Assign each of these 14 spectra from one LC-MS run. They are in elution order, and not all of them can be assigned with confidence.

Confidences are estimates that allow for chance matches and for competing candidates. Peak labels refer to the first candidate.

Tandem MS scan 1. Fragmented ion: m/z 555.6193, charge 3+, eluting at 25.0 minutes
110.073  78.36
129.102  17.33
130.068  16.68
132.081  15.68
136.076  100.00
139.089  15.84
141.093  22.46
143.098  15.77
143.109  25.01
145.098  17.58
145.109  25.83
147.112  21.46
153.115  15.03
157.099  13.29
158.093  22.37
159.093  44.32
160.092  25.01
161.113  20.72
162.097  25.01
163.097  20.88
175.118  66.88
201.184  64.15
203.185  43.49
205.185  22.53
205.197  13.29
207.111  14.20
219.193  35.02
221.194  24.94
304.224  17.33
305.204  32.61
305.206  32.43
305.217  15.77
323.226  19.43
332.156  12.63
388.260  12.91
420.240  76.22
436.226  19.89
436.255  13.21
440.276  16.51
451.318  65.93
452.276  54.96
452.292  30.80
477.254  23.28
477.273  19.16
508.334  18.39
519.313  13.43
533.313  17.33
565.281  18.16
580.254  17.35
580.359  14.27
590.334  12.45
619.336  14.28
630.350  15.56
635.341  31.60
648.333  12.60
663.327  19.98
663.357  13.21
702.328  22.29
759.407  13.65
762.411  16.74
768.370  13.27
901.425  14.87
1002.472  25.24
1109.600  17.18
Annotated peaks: nothing assigned
Match: not identified
Measured neutral mass: 1663.836 Da

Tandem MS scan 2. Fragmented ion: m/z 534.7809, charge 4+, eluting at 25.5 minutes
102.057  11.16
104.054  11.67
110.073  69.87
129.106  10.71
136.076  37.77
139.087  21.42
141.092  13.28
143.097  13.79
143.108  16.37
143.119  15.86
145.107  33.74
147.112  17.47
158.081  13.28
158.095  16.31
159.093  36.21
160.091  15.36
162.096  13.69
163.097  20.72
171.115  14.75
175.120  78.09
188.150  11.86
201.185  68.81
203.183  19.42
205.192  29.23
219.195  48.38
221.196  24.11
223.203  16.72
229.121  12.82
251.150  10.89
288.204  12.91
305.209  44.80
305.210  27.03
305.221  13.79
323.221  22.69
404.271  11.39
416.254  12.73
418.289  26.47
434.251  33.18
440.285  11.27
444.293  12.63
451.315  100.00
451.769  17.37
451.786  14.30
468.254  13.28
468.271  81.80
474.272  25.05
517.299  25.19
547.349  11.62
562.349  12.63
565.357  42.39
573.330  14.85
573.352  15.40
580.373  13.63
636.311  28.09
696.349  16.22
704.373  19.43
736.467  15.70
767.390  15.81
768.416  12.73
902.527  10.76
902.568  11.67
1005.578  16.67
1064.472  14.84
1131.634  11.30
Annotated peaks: nothing assigned
Match: no confident match
Measured neutral mass: 2135.094 Da

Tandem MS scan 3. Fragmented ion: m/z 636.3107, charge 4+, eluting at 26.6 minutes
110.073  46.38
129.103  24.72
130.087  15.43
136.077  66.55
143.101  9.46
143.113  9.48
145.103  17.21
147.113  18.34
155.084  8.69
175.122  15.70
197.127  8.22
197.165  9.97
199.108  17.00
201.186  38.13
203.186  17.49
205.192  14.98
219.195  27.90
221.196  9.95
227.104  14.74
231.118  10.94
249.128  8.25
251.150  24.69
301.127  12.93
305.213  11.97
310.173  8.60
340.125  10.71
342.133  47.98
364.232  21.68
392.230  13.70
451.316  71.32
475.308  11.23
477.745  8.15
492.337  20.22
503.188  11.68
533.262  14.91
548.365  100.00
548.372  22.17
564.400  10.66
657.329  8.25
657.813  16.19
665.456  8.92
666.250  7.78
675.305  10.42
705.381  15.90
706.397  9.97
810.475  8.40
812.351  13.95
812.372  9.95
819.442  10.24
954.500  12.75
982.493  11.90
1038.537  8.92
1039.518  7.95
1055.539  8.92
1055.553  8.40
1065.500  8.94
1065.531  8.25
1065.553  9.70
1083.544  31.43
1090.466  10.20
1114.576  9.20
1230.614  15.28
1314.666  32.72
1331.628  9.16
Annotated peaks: nothing assigned
Match: no peptide assigned
Measured neutral mass: 2541.214 Da

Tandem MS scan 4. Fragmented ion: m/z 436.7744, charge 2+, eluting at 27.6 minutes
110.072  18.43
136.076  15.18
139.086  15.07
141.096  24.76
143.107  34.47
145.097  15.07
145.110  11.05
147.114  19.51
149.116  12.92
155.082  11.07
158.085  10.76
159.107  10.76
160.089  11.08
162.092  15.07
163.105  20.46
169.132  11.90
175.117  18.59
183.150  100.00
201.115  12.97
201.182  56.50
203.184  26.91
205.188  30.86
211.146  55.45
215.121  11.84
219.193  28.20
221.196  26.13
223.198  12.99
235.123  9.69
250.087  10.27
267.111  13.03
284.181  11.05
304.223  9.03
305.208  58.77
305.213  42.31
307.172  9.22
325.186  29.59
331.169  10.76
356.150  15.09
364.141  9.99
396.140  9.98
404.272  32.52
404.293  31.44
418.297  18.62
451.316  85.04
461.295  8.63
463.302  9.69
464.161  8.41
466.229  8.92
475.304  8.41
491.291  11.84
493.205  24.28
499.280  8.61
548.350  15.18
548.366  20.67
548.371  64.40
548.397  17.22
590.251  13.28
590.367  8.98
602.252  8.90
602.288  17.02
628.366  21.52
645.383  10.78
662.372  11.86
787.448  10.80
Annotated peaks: nothing assigned
Match: not identified
Measured neutral mass: 871.534 Da

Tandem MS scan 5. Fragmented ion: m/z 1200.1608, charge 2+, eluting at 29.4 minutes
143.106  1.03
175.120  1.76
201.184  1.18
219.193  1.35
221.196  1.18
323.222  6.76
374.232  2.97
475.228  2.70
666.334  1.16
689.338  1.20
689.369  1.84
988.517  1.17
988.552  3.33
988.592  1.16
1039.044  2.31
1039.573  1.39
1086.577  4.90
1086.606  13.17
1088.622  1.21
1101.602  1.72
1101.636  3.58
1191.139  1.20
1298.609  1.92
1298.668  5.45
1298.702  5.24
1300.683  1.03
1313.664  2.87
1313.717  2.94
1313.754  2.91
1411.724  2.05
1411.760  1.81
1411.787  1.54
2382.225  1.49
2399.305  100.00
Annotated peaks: nothing assigned
Match: unknown
Measured neutral mass: 2398.307 Da

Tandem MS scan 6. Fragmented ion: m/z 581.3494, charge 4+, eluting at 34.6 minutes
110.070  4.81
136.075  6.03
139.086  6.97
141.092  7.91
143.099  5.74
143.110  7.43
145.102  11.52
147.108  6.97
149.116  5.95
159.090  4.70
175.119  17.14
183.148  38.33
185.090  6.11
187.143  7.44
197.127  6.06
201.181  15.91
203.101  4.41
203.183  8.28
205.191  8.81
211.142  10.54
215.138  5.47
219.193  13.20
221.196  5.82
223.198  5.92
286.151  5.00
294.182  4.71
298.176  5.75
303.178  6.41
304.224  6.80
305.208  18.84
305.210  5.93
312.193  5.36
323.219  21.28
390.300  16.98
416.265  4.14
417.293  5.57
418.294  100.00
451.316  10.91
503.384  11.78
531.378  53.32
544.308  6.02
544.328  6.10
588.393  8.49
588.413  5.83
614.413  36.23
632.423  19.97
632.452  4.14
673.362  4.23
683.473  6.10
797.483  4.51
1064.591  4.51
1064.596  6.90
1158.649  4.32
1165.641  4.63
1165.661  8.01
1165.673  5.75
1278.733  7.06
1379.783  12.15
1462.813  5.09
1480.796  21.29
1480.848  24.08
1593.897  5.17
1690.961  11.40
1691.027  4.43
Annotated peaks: nothing assigned
Match: unassigned
Measured neutral mass: 2321.368 Da

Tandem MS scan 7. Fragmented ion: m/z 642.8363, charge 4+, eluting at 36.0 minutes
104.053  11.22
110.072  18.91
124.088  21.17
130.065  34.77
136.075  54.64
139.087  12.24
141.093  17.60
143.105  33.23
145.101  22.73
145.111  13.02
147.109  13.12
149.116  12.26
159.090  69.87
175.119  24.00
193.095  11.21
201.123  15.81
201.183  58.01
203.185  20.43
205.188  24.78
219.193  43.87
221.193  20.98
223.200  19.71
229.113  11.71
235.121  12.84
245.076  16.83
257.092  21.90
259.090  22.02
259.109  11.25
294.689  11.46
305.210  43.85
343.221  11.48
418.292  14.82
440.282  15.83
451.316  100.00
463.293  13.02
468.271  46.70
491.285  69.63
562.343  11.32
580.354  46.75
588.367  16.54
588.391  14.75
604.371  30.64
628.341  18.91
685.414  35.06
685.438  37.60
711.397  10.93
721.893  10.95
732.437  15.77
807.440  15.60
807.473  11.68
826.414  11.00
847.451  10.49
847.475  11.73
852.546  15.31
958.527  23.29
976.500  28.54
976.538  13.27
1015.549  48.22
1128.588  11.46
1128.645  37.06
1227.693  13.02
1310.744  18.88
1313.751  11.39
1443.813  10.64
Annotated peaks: [(451.316, "y1"), (159.090, "imm(W)"), (491.285, "b1"), (136.075, "imm(Y)"), (305.210, "tag ion"), (685.438, "y3"), (604.371, "b2"), (976.500, "b5"), (110.072, "imm(H)"), (588.367, "y2"), (732.437, "b3"), (463.293, "a1"), (343.221, "y3^2+"), (294.689, "y2^2+"), (104.053, "imm(M)"), (847.451, "b4")]
Match: [+304.2054]-WIQDEM[+15.9949]ELGYVQAPHK[+304.2054]
Confidence: 0.85
Intensity explained: 35% | Measured neutral mass: 2567.316 Da

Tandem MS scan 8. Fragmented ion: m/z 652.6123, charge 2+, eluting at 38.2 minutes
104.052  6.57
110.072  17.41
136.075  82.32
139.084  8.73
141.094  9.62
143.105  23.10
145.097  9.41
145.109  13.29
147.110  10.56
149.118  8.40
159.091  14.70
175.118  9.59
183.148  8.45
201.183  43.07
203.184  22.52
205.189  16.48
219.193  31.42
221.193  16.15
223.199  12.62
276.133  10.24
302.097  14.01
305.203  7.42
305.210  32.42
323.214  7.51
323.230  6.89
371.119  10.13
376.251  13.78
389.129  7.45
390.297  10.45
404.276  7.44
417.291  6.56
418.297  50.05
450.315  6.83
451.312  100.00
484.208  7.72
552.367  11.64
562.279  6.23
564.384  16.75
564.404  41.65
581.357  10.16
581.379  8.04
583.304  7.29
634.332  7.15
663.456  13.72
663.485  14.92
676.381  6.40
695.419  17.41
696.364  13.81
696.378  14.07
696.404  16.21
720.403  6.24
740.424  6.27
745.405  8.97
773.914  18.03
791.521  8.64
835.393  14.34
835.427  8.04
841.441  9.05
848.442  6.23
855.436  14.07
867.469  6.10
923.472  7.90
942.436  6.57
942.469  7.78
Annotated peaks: nothing assigned
Match: not identified
Measured neutral mass: 1303.210 Da

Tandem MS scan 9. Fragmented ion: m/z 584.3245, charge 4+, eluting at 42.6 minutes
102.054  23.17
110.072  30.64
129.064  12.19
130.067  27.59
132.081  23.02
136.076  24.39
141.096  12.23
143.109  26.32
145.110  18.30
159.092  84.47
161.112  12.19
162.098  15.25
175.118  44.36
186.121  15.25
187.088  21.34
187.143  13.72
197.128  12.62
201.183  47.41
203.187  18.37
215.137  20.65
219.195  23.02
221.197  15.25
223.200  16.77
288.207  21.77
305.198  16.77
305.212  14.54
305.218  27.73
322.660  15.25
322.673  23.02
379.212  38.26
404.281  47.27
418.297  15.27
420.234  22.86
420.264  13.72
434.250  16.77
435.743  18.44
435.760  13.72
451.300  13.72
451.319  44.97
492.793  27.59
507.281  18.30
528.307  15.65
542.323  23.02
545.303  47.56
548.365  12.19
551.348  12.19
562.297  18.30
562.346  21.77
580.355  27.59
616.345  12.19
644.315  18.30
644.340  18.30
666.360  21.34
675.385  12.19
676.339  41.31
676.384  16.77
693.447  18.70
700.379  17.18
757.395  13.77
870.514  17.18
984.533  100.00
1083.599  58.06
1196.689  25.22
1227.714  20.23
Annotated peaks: [(984.533, "b6"), (451.319, "y1"), (110.072, "imm(H)"), (580.355, "y2"), (102.054, "imm(E)"), (562.346, "y2-18"), (693.447, "y3"), (434.250, "b1"), (305.212, "tag ion"), (675.385, "b3")]
Match: [+304.2054]-ELQATHAETVQELEK[+304.2054]
Confidence: 0.65
Measured neutral mass: 2333.269 Da

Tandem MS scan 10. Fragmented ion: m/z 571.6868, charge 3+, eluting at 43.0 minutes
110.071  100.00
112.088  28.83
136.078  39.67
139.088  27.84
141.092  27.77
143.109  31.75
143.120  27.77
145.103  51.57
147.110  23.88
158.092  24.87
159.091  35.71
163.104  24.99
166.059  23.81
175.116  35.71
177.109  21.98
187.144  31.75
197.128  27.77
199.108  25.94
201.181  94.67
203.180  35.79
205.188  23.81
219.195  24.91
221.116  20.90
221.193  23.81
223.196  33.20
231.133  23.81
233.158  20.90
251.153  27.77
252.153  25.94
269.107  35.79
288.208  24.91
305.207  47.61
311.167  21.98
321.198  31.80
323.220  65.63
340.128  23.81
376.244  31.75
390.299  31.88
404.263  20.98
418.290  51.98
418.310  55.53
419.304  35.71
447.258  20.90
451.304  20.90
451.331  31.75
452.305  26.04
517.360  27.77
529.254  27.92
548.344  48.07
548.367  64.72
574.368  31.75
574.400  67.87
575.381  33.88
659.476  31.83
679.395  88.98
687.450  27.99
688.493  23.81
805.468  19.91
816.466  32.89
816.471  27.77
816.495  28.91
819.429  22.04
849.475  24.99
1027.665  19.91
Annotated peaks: [(110.071, "imm(H)"), (679.395, "y5"), (418.290, "b1"), (548.344, "y4"), (175.116, "y1"), (816.466, "y6"), (390.299, "a1"), (112.088, "imm(R-17)"), (517.360, "b2"), (288.208, "y2"), (158.092, "y1-17")]
Match: [+304.2054]-LVGLPIHMLFLR
Confidence: 0.60
Measured neutral mass: 1712.039 Da

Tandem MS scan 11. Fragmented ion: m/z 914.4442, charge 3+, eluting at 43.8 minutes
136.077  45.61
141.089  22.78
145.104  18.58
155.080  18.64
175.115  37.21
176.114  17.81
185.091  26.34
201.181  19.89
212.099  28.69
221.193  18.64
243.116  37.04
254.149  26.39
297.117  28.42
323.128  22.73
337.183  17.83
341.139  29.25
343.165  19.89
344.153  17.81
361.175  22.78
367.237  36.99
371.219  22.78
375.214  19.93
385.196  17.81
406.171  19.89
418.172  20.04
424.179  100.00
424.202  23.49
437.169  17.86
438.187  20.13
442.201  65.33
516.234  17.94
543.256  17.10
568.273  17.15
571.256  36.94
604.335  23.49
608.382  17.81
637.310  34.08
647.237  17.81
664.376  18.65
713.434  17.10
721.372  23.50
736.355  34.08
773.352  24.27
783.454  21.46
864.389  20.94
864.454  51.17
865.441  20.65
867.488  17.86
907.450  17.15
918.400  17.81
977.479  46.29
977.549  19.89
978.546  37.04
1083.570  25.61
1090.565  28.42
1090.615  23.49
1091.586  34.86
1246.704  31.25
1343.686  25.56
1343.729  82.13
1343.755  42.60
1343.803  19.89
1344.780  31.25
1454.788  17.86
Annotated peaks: nothing assigned
Match: none found
Measured neutral mass: 2740.311 Da

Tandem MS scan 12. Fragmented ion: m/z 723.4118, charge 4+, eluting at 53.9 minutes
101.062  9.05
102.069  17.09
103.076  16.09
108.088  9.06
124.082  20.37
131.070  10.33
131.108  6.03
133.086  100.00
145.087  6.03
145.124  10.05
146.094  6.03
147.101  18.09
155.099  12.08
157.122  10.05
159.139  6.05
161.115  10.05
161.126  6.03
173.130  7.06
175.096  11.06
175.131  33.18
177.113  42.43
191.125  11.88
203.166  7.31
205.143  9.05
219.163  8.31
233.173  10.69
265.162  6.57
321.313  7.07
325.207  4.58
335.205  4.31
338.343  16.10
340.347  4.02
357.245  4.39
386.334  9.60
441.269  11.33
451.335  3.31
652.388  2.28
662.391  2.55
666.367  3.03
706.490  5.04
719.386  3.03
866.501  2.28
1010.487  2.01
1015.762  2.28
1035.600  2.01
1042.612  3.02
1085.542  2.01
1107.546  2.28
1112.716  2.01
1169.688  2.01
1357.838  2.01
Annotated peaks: nothing assigned
Match: no reliable match
Measured neutral mass: 2889.618 Da

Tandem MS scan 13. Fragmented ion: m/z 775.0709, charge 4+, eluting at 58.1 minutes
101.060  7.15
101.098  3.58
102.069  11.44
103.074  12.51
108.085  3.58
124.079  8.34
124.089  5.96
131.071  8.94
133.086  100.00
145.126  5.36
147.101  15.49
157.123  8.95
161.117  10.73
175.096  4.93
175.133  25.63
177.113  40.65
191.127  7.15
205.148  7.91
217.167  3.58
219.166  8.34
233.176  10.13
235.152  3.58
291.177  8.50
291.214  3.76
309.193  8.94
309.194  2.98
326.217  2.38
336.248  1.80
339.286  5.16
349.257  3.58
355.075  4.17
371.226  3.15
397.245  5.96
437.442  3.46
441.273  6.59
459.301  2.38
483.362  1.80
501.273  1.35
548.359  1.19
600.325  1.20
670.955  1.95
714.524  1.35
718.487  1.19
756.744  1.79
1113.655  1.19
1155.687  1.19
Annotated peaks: nothing assigned
Match: unassigned
Measured neutral mass: 3096.254 Da

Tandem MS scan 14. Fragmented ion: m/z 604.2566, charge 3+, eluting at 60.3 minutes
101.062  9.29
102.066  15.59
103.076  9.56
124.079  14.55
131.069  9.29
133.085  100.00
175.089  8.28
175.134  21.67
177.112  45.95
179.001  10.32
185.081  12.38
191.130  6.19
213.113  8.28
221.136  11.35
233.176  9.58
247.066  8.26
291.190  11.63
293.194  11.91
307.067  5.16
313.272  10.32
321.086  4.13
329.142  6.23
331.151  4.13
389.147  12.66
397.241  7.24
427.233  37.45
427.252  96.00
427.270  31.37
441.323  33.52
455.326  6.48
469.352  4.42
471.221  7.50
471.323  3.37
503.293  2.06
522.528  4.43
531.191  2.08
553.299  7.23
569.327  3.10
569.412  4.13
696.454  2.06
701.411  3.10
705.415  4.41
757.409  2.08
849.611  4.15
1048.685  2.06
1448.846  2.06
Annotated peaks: nothing assigned
Match: none found
Measured neutral mass: 1809.748 Da

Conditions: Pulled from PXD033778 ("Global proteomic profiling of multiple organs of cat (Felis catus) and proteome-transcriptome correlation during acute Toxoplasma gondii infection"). The sample analysed here came from Felis catus. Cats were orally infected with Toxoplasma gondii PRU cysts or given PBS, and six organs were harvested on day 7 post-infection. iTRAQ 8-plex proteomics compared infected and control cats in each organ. The sample: time: 7 days post-infection. Proteolytic enzyme: trypsin. These spectra were measured on TripleTOF 5600.